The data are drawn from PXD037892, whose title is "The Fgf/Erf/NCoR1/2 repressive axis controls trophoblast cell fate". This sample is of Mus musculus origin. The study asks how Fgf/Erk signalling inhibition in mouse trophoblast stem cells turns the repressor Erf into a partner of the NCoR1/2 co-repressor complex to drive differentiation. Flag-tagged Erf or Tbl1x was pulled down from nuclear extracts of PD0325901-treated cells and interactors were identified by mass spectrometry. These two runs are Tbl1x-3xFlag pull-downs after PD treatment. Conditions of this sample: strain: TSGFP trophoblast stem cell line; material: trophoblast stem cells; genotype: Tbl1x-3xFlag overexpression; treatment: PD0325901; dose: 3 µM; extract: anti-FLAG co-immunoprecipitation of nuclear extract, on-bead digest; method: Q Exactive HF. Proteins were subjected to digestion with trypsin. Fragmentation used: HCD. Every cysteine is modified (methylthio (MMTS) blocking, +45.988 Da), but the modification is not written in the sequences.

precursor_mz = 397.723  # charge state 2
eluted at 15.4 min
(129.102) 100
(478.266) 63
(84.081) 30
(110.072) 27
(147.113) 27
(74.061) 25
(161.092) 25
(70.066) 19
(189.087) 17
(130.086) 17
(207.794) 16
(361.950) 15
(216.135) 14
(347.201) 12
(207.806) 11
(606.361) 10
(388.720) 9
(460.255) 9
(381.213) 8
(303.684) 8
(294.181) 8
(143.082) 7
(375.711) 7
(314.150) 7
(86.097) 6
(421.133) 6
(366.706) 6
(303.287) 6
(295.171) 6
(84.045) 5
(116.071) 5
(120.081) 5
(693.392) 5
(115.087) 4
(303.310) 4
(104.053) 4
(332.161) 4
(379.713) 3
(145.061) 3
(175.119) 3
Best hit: TSKPSFK 99%
Modified residues: none
Molecular formula: C36H59N9O11
Share of listed intensity explained: 76%
Backbone bonds with an ion: 6 of 6
Taxon: Mus musculus
Observed mass: 793.431 Da
Labelled peaks: P immonium (70.066) | a1 (74.061) | K-NH3 immonium (84.081) | F immonium (120.081) | y1-H2O (129.102) | y1-NH3 (130.086) | y1 (147.113) | a2 (161.092) | b2 (189.087) | int(SK) (216.135) | y2 (294.181) | y5-NH3^2 (295.171) | y5^2 (303.684) | int(PSF-H2O) (314.150) | int(PSF) (332.161) | y6^2 (347.201) | y3 (381.213) | precursor-H2O^2 (388.720) | y4-H2O (460.255) | y4 (478.266) | y5 (606.361) | y6 (693.392)